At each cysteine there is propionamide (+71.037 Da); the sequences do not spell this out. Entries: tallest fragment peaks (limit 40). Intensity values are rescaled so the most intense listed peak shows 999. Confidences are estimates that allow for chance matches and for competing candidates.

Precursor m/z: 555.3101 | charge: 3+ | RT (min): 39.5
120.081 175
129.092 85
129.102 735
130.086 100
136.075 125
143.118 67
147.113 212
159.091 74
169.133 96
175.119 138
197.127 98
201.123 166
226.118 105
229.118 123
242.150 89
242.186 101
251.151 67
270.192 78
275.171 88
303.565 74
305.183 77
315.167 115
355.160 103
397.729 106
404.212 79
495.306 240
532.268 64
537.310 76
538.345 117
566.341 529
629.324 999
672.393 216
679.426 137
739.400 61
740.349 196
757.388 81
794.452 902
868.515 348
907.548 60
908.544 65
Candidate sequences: {"RLPGAALDIQPQEGAK": "99%"}
Monoisotopic mass: 1662.9053 Da
Precursor error: +1.9 ppm
Intensity explained: 76%
Cleavages seen: 11 of 15
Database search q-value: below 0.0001
Protein match: Rab GTPase-binding effector protein 2 (RABEP2, A4FUG8)
Location: 16-31
Taxon: Bos taurus
Interpreted peaks:
- y1, 147.113
- y3, 275.171
- y4, 404.212
- y5, 532.268
- y6, 629.324
- y6++, 315.167
- y7, 757.388
- b2, 270.192
- b5, 495.306
- b6, 566.341
- b7, 679.426
- b8, 794.452
- b8++, 397.729
- b9, 907.548
- y1-H2O, 129.102
- y1-NH3, 130.086
- y2-NH3, 201.123
- y7-NH3, 740.349
- b3-H2O++, 175.119
- a6, 538.345
- internal QP, 226.118
- internal LD, 229.118
- internal IQ, 242.150
- internal PQE, 355.160
- b9 iso1, 908.544

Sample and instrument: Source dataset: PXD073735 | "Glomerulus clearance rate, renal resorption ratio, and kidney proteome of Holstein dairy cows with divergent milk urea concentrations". Organism(s): Bos taurus. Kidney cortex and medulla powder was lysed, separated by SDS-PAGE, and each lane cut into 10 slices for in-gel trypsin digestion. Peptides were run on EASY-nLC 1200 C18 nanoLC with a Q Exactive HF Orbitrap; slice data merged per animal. Sample conditions: strain: German Holstein; material: kidney cortex and medulla; medium: total mixed ration, 15% crude protein. The sample was digested using trypsin. Data acquired on Q Exactive HF.